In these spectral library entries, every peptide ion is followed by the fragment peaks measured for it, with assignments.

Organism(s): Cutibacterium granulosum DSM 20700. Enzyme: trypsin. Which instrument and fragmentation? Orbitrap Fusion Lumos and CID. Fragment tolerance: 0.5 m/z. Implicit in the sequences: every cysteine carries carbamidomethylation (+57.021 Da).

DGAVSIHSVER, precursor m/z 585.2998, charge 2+
173.0 9 b2
199.1 5
244.1 46 b3
245.1 4
304.1 10 y2
313.1 7
314.1 3
315.3 10 a4
343.2 17 b4
344.0 4
346.2 3
355.2 4
385.2 3 y3-H2O
403.3 8 y3
412.3 5 b5-H2O
413.2 3
414.2 15 y7++
426.2 29
427.3 7
430.2 11 b5
464.1 27 y8++
488.3 3
490.3 46 y4
491.2 7 y4 isotope
498.4 6
499.3 10 y9++
525.3 13 b6-H2O
526.5 5
528.0 50 y10++
535.5 5
541.3 6
543.3 6 b6
547.1 4
567.5 12
574.4 3
576.3 20 p-H2O++
576.9 19
579.4 4
627.4 90 y5
628.3 25 y5 isotope
645.9 3
652.5 10
653.6 6
656.7 3
680.3 24 b7
681.4 8 b7 isotope
700.7 3
712.9 3
738.7 6
740.4 40 y6
741.4 8 y6 isotope
767.3 5 b8
791.5 3
792.5 3
809.5 3 y7-H2O
810.5 7
827.5 100 y7
828.5 41 y7 isotope
848.4 4 b9-H2O
866.4 6 b9
926.6 11 y8
927.6 4 y8 isotope
995.6 8
996.6 3
Probability correct: 99%